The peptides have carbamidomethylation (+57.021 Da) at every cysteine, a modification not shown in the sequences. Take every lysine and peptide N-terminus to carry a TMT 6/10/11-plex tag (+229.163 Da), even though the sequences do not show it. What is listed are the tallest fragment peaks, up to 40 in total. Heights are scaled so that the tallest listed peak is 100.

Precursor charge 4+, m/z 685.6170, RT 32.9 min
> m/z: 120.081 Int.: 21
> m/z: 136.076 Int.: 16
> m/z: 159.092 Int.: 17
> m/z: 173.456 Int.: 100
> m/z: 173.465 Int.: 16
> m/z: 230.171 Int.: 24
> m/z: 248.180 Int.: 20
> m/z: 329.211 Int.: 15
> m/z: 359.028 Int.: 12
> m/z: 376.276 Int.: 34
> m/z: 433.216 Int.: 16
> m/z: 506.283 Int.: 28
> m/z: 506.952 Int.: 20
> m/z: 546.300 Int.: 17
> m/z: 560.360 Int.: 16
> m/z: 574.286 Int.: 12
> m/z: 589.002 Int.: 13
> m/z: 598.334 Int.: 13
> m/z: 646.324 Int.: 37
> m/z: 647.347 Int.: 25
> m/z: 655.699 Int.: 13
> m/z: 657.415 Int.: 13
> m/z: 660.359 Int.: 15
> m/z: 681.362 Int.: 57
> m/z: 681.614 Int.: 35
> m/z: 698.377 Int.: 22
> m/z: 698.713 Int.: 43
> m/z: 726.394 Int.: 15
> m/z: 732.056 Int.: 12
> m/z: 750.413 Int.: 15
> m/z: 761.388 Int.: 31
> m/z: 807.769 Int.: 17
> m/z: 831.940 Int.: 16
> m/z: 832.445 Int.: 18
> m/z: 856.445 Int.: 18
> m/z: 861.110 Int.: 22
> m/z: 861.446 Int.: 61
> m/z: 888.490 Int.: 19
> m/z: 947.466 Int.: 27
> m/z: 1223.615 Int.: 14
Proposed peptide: DVSDEKLRDYIWNTLNSGR
How sure: near certain
Formula: C114[13C]8H193N31[15N]2O38
Precursor mass error: -0.2 ppm
Matched intensity: 55%
Source protein: Citrate synthase, mitochondrial (CS, O75390)
Position in protein: 322-340
Species: Homo sapiens
What each peak is: {"433.22": "y4", "546.30": "y5", "647.35": "y6", "761.39": "y7", "947.47": "y8", "1223.62": "y10", "655.70": "y14^3+", "698.71": "y15^3+", "646.32": "b4", "506.28": "b9^3+", "598.33": "b11^3+", "660.36": "b12^3+", "698.38": "b13^3+", "732.06": "b14^3+", "807.77": "b16^3+", "750.41": "b9-17^2+", "831.94": "b10-17^2+", "681.36": "prec-17^4+", "136.08": "Imm-Y", "159.09": "Imm-W", "230.17": "intact tag", "681.61": "prec-17^4+ isotope", "832.45": "b10-17^2+ isotope"}

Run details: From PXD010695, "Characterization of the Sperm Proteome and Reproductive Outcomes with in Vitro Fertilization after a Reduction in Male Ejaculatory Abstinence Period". This sample is of Homo sapiens origin. Sample details: material: sperm from semen; clinical group: normal. Enzyme: trypsin. Fragmentation by HCD; spectra measured on Orbitrap Fusion.